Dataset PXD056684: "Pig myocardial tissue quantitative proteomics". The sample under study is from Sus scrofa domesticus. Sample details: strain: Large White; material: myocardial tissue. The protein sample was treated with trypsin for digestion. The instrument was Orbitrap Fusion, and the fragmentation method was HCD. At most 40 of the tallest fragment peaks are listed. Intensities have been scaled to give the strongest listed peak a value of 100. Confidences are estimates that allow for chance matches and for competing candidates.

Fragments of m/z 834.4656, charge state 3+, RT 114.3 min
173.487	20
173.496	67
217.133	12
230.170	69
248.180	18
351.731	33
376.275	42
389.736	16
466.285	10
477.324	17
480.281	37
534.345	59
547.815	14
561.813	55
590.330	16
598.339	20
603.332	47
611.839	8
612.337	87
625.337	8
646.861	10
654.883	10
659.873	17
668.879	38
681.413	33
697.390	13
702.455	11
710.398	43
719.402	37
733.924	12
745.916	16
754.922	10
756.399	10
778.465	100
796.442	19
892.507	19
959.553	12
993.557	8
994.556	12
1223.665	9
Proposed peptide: [+229.1629]-K[+229.1629]DAGEYTITATNPFGTK[+229.1629], 0.99
Molecular formula: C104[13C]12H184N23[15N]3O34 | Mass error: -1.3 ppm | Matched intensity: 76% | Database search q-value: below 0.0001 | Measured neutral mass: 2500.375 Da | Residues the ladder does not order: K1-D2, A3-E5
Explained peaks: whole tag 230.170, b(2)++ 351.731, y(1) 376.275, y(5)++ 389.736, y(2) 477.324, b(5)++ 480.281, y(3) 534.345, b(6)++ 561.813, b(7)-H2O++ 603.332, b(7)++ 612.337, b(8)-H2O++ 659.873, b(8)++ 668.879, y(4) 681.413, b(2) 702.455, b(9)-H2O++ 710.398, b(9)++ 719.402, b(10)-H2O++ 745.916, b(10)++ 754.922, y(5) 778.465, b(11)-H2O++ 796.442, y(6) 892.507, b(5) 959.553, y(7) 993.557, b(7) 1223.665